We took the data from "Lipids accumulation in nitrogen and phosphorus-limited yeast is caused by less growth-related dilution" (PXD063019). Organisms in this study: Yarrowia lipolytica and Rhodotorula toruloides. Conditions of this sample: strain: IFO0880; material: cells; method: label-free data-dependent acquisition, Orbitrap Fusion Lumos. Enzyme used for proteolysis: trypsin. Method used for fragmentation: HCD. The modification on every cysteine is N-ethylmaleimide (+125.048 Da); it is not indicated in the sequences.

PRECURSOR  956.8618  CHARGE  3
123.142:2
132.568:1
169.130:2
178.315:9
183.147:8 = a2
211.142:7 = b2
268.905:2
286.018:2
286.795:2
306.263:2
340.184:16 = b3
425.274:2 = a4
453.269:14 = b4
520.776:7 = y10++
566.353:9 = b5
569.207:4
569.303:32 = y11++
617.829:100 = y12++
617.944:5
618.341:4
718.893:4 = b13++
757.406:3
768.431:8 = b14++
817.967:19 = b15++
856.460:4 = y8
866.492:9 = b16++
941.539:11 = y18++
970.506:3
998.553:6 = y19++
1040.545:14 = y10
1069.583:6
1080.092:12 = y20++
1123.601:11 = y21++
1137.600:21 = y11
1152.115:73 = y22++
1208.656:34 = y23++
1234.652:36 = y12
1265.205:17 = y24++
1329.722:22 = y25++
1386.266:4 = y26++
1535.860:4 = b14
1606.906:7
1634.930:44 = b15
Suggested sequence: PLELLGSYNPRPVVVPPPSVSPNGQVR (0.99)
Modified residues: none
Theoretical neutral mass: 2867.5658 Da
Intensity explained: 91%
Protein's organism: Rhodotorula toruloides
Precursor neutral mass: 2867.564 Da